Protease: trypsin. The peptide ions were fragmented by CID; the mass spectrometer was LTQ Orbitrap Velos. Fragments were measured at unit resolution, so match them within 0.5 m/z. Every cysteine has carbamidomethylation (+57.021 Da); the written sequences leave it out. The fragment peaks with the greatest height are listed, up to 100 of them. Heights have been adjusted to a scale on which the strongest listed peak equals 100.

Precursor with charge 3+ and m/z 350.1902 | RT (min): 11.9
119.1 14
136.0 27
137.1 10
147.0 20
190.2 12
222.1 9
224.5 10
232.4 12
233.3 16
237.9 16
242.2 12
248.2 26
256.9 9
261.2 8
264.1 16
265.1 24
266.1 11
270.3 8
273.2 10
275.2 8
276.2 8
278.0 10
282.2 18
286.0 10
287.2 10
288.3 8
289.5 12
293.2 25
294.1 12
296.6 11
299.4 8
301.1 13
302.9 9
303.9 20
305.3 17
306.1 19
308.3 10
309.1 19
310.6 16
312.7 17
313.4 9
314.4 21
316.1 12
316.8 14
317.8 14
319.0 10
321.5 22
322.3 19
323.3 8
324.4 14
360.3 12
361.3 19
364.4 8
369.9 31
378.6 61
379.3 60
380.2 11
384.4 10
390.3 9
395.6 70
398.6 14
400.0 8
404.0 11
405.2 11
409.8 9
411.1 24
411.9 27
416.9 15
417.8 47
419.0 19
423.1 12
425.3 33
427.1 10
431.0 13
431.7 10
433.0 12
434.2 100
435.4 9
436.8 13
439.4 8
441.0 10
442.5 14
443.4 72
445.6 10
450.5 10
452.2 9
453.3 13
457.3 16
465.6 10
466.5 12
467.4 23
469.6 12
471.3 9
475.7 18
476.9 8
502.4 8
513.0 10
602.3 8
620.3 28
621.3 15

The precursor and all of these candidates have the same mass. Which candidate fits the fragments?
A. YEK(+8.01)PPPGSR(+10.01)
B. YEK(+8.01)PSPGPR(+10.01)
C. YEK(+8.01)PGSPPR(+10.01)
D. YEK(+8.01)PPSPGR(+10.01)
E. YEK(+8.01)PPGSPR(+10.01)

Which one? C, YEK(+8.01)PGSPPR(+10.01).

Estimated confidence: almost certain, 99%
Fragment matches: 282.2: y_2+ +PR(+10.01), 379.3: y_3+ +P, 466.5: y_4+ +S, 620.3: y_6+ +PG, 378.6: y_7++ +K(+8.01), 443.4: y_8++ +E, 293.2: b_2+ +YE, 384.4: b_7++, 433.0: b_8++ +P, 602.3: y_6-H2O+, 380.2: y_3+ iso1